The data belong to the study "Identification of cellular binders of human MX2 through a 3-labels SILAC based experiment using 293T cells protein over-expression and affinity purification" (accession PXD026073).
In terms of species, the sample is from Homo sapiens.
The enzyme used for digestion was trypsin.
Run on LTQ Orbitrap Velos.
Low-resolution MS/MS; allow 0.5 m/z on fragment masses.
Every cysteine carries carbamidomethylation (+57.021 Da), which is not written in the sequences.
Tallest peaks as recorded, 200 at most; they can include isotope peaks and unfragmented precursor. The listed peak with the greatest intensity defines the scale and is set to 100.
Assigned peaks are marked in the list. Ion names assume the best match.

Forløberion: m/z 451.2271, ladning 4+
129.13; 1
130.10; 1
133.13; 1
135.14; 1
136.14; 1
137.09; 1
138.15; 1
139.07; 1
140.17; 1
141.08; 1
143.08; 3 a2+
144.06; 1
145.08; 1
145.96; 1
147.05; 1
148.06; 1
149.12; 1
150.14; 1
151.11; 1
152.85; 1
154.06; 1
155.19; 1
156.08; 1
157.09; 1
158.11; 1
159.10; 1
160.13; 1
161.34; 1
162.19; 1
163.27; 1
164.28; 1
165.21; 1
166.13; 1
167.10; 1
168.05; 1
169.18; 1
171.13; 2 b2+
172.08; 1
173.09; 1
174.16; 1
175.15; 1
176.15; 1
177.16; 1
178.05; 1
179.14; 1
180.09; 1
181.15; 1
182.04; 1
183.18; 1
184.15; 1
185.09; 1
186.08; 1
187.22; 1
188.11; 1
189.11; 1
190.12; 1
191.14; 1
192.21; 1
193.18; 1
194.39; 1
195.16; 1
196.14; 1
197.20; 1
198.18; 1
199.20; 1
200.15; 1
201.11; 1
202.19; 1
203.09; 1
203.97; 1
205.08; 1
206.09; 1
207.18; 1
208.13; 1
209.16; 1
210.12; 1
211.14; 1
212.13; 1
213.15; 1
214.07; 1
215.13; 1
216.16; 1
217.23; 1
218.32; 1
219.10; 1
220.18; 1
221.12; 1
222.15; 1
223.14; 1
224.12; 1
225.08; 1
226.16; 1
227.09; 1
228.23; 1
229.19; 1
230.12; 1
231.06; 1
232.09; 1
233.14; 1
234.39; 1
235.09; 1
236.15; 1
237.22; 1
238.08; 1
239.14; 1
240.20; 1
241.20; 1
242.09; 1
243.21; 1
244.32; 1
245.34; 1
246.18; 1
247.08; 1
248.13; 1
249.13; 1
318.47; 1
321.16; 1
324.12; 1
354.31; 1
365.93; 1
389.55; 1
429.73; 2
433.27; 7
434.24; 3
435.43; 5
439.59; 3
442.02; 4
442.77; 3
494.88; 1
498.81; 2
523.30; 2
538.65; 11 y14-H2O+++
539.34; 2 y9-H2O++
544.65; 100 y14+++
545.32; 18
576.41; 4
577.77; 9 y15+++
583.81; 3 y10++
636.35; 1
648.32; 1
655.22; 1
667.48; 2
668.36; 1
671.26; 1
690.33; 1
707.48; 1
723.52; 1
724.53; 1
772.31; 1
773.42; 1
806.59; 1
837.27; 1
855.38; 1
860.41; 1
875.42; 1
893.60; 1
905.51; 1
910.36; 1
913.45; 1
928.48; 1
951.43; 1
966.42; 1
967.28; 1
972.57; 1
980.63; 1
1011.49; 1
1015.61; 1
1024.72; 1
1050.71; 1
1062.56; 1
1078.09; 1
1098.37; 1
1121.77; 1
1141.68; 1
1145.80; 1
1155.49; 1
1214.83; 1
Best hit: AVGR[Label:13C(6)15N(4)]LEAVSHTSDM[Oxidation]HR[Label:13C(6)15N(4)]
Confidence: 0.70
Observed mass: 1800.879 Da